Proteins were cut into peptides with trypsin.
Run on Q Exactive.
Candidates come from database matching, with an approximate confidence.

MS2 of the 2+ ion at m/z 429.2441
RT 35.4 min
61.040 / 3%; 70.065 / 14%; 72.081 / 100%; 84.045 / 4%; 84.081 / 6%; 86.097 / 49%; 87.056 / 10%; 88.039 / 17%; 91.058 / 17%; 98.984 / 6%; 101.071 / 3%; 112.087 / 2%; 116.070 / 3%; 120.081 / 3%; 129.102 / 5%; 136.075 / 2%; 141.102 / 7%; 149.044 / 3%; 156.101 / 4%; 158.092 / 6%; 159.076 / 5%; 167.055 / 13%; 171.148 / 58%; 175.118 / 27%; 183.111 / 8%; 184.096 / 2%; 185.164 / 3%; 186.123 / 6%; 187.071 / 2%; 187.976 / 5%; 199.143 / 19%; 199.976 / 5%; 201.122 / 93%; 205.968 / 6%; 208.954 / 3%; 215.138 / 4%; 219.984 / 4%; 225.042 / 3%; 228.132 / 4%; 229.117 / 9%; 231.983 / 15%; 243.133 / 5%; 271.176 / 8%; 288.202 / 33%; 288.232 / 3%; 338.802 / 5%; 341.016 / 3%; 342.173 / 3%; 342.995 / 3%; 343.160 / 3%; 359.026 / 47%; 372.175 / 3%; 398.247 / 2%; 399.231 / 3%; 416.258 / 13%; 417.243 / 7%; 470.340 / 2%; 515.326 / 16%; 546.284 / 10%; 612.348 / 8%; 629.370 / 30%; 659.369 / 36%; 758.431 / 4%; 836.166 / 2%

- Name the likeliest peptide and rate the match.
  1. DLNVQIR [very high, 99%]

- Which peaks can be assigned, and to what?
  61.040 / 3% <?>; 70.065 / 14% <?>; 72.081 / 100% <immonium V>; 84.045 / 4% <immonium Q-NH3>; 84.081 / 6% <?>; 86.097 / 49% <immonium L/I>; 87.056 / 10% <immonium N>; 88.039 / 17% <a1>; 91.058 / 17% <?>; 98.984 / 6% <?>; 101.071 / 3% <immonium Q>; 112.087 / 2% <immonium R-NH3>; 116.070 / 3% <?>; 120.081 / 3% <?>; 129.102 / 5% <?>; 136.075 / 2% <?>; 141.102 / 7% <?>; 149.044 / 3% <?>; 156.101 / 4% <?>; 158.092 / 6% <y1-NH3>; 159.076 / 5% <?>; 167.055 / 13% <?>; 171.148 / 58% <?>; 175.118 / 27% <y1>; 183.111 / 8% <?>; 184.096 / 2% <?>; 185.164 / 3% <?>; 186.123 / 6% <?>; 187.071 / 2% <?>; 187.976 / 5% <?>; 199.143 / 19% <?>; 199.976 / 5% <?>; 201.122 / 93% <a2>; 205.968 / 6% <?>; 208.954 / 3% <?>; 215.138 / 4% <?>; 219.984 / 4% <?>; 225.042 / 3% <?>; 228.132 / 4% <internal LN>; 229.117 / 9% <b2>; 231.983 / 15% <?>; 243.133 / 5% <?>; 271.176 / 8% <y2-NH3>; 288.202 / 33% <y2>; 288.232 / 3% <?>; 338.802 / 5% <?>; 341.016 / 3% <?>; 342.173 / 3% <internal NVQ>; 342.995 / 3% <?>; 343.160 / 3% <b3>; 359.026 / 47% <?>; 372.175 / 3% <?>; 398.247 / 2% <y3-H2O>; 399.231 / 3% <y3-NH3>; 416.258 / 13% <y3>; 417.243 / 7% <?>; 470.340 / 2% <?>; 515.326 / 16% <y4>; 546.284 / 10% <?>; 612.348 / 8% <y5-NH3>; 629.370 / 30% <y5>; 659.369 / 36% <?>; 758.431 / 4% <?>; 836.166 / 2% <?>
Further peaks fit a co-eluting peptide: VVLEEIR, charge 2, m/z 429.26; its peaks: 199.143 -> b2, 417.243 -> y3, 546.284 -> y4, 659.369 -> y5, 758.431 -> y6